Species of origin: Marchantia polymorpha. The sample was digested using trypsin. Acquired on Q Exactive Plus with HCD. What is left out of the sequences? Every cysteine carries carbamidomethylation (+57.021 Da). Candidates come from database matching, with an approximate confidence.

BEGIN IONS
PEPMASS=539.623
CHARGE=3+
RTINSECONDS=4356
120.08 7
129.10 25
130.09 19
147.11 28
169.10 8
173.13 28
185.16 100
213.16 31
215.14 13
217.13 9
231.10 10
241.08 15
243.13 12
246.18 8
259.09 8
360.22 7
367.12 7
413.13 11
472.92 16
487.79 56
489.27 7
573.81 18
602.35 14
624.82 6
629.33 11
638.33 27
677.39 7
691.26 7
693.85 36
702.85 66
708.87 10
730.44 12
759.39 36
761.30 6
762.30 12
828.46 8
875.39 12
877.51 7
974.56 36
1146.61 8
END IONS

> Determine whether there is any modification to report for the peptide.
No, there is none to report.

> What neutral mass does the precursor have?
The m/z less the proton mass (1.00728), all multiplied by 3, is 1615.847 Da.

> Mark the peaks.
147.11 → y1+
246.18 → y2+
360.22 → y3+
489.27 → y4+
602.35 → y5+
730.44 → y6+
877.51 → y7+
974.56 → y8+
487.79 → y8++
1146.61 → y10+
573.81 → y10++
638.33 → y11++
702.85 → y12++
759.39 → y13++
213.16 → b2+
129.10 → y1-H2O+
130.09 → y1-NH3+
693.85 → y12-H2O++
185.16 → a2+
215.14 → internal LE-CO
231.10 → internal EE-CO
241.08 → internal EE-H2O
243.13 → internal LE
259.09 → internal EE
120.08 → immonium F

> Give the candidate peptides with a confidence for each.
VLEEGDPFKLENVK
Confidence: 99%
Could also be: none found

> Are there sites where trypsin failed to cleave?
1 skipped, after K9.

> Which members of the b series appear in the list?
b2.

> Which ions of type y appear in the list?
y1, y2, y3, y4, y5, y6, y7, y8, y10, y11, y12 and y13.

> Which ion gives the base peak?
The ion observed at m/z 185.16 is a2+. It represents the first 2 residues (VL), charge 1+, minus CO.